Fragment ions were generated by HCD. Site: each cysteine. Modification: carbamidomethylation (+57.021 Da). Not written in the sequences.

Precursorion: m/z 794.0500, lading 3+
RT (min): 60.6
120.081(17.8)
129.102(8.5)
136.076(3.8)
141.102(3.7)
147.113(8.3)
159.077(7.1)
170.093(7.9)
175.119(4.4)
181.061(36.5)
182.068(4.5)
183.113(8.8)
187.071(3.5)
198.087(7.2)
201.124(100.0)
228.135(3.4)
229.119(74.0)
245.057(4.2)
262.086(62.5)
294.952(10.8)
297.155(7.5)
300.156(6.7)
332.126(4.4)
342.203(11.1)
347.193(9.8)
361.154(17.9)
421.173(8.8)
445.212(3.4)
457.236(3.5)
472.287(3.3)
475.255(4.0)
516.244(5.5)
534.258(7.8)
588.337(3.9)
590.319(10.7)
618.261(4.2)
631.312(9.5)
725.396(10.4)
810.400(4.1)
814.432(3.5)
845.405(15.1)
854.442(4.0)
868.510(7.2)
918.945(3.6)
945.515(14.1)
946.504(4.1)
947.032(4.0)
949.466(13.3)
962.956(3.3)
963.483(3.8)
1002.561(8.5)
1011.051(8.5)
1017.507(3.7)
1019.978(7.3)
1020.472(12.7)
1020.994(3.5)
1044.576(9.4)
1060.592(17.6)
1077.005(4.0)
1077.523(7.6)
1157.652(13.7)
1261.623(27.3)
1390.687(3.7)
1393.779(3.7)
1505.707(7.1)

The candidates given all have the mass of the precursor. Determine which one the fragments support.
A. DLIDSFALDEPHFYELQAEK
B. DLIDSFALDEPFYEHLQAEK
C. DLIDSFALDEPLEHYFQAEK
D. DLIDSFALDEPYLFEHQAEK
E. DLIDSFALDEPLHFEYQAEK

B

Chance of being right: 99%
Labelled peaks: 201.124: a2; 229.119: b2; 1261.623: y10; 120.081: imm(F); 845.405: y14^2; 1020.472: y17^2+i; 342.203: b3; 725.396: y6; 347.193: y3; 631.312: y10^2; 421.173: internal-DSFA; 129.102: y1-H2O; 147.113: y1; 1019.978: y17^2; 1505.707: y12; 300.156: internal-ALD; 475.255: y4; 854.442: y7; 588.337: y5; 136.076: imm(Y); 1017.507: y8; 1390.687: y11; 918.945: y15^2; 457.236: b4